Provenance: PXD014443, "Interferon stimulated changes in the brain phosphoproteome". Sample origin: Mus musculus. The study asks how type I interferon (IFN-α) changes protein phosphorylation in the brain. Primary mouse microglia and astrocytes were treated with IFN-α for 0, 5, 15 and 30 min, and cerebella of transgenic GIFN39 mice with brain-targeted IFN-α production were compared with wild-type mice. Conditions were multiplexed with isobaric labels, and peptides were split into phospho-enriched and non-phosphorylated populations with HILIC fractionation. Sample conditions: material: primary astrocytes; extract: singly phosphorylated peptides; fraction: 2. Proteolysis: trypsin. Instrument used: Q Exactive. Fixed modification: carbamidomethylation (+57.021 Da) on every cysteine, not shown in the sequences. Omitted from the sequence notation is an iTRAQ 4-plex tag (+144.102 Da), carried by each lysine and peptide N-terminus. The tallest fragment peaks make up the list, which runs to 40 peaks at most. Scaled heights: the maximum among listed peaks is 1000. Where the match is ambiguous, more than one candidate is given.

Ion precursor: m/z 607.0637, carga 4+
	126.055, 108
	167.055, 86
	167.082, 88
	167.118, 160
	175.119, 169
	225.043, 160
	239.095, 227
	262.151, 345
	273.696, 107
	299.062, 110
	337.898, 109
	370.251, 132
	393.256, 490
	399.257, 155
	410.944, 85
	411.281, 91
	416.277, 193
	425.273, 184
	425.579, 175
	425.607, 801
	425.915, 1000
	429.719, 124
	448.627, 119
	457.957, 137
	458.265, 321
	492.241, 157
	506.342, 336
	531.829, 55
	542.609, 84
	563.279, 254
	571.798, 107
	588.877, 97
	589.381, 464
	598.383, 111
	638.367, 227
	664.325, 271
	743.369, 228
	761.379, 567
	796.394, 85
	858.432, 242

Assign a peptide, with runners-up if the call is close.
KRKPS[+79.9663]PS[+79.9663]PPPPTATESR
How sure: very strong, 99%

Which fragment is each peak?
175.119 (y1), 262.151 (y2), 429.719 (y8^2), 492.241 (y4), 506.342 (b5-H3PO4^2), 563.279 (y5), 638.367 (b7-H3PO4^2), 664.325 (y6), 743.369 (y7-H2O), 761.379 (y7), 858.432 (y8)

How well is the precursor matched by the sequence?
Error -1.5 ppm vs. calculated m/z 607.0646.

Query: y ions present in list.
y1, y2, y4, y5, y6, y7 and y8.

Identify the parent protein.
SWI/SNF complex subunit SMARCC1 (Smarcc1, P97496), residues 323 to 339.